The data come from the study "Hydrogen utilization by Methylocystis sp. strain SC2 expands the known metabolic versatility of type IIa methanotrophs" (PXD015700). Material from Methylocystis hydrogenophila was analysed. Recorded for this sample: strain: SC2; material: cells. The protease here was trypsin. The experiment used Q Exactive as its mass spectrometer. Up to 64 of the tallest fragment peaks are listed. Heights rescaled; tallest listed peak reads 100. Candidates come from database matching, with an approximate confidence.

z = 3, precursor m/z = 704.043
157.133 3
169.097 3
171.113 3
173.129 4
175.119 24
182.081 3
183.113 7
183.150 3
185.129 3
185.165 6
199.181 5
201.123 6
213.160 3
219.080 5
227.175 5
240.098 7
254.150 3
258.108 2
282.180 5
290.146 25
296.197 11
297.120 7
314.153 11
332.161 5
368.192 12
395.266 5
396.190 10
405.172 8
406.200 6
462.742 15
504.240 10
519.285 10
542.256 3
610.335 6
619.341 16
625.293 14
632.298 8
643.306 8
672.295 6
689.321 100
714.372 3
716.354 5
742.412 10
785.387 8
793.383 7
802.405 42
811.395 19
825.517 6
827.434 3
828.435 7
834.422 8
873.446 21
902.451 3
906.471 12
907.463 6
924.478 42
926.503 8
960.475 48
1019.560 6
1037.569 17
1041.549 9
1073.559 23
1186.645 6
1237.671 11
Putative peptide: EQGVQTPALILSALGQVDDR, confident
Formula: C90H152N26O32
Calculated monoisotopic mass: 2109.1066 Da
Explained intensity: 75%
Bond coverage: 15 of 19
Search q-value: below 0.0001
Marked peaks: {"175.119": "y1", "290.146": "y2", "405.172": "y3", "504.240": "y4", "632.298": "y5", "689.321": "y6", "802.405": "y7", "873.446": "y8", "960.475": "y9", "1073.559": "y10", "1186.645": "y11", "258.108": "b2", "542.256": "b5", "643.306": "b6", "811.395": "b8", "924.478": "b9", "1037.569": "b10", "1237.671": "b12", "672.295": "y6-NH3", "785.387": "y7-NH3", "240.098": "b2-H2O", "297.120": "b3-H2O", "396.190": "b4-H2O", "625.293": "b6-H2O", "793.383": "b8-H2O", "906.471": "b9-H2O", "1019.560": "b10-H2O", "157.133": "AL-CO internal", "169.097": "PA internal", "171.113": "LG internal", "173.129": "LS-CO internal", "183.113": "LS-H2O internal", "185.129": "AL internal", "199.181": "LI-CO internal", "201.123": "LS internal", "227.175": "LI internal", "282.180": "PAL internal", "395.266": "PALI internal"}